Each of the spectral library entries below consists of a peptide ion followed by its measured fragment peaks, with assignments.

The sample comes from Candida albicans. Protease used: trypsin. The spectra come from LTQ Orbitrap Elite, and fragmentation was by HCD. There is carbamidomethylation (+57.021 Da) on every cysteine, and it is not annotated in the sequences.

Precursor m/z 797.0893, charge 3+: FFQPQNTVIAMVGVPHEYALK
1. moz 101.0720 abundance 61 assignment imm Q
2. moz 104.0538 abundance 14 assignment imm M
3. moz 110.0722 abundance 8 assignment imm H
4. moz 115.0876 abundance 6
5. moz 120.0817 abundance 100 assignment imm F
6. moz 129.1032 abundance 18 assignment y1-H2O
7. moz 130.0871 abundance 9 assignment y1-NH3
8. moz 136.0765 abundance 8 assignment imm Y
9. moz 147.1137 abundance 17 assignment y1
10. moz 198.1245 abundance 5 assignment QP-CO internal
11. moz 199.1817 abundance 21
12. moz 200.1041 abundance 6
13. moz 200.1406 abundance 18
14. moz 201.1246 abundance 9 assignment TV internal
15. moz 215.1403 abundance 10
16. moz 216.0992 abundance 10 assignment NT internal
17. moz 219.1505 abundance 9
18. moz 226.1199 abundance 26 assignment QP internal
19. moz 227.1767 abundance 26
20. moz 228.1356 abundance 7
21. moz 235.1210 abundance 13 assignment PH internal
22. moz 242.1514 abundance 9
23. moz 243.1360 abundance 6
24. moz 247.1457 abundance 11
25. moz 260.1980 abundance 5 assignment y2
26. moz 267.1508 abundance 54 assignment a2
27. moz 276.1338 abundance 10 assignment FQ internal
28. moz 295.1457 abundance 22 assignment b2
29. moz 312.1715 abundance 6 assignment y5++
30. moz 337.1526 abundance 5
31. moz 340.1631 abundance 16 assignment PQN internal
32. moz 364.1623 abundance 8 assignment PHE internal
33. moz 423.2031 abundance 23 assignment b3
34. moz 429.2322 abundance 14 assignment y7++
35. moz 441.2113 abundance 13 assignment PQNT internal
36. moz 494.3019 abundance 7 assignment y4
37. moz 522.2701 abundance 11
38. moz 523.2618 abundance 5
39. moz 527.2270 abundance 5 assignment PHEY internal
40. moz 534.2310 abundance 5
41. moz 540.2816 abundance 11 assignment PQNTV internal
42. moz 598.2661 abundance 9 assignment PHEYA internal
43. moz 618.3709 abundance 6
44. moz 623.3457 abundance 7 assignment y5
45. moz 653.3690 abundance 6 assignment PQNTVI internal
46. moz 711.3497 abundance 12 assignment PHEYAL internal
47. moz 724.4036 abundance 6
48. moz 760.4095 abundance 5 assignment y6
49. moz 763.3926 abundance 7
50. moz 799.4456 abundance 5
51. moz 828.4061 abundance 5
52. moz 857.4559 abundance 57 assignment y7
53. moz 880.4445 abundance 7
54. moz 933.4984 abundance 5
55. moz 962.4818 abundance 6 assignment b8
56. moz 1013.5467 abundance 25 assignment y9
57. moz 1036.5381 abundance 7
58. moz 1112.6173 abundance 12 assignment y10
59. moz 1119.6281 abundance 6
60. moz 1123.5698 abundance 14
61. moz 1243.6581 abundance 10 assignment y11
62. moz 1314.6936 abundance 15 assignment y12
63. moz 1369.6865 abundance 5
64. moz 1427.7817 abundance 13 assignment y13
Estimated confidence: almost certain, 99%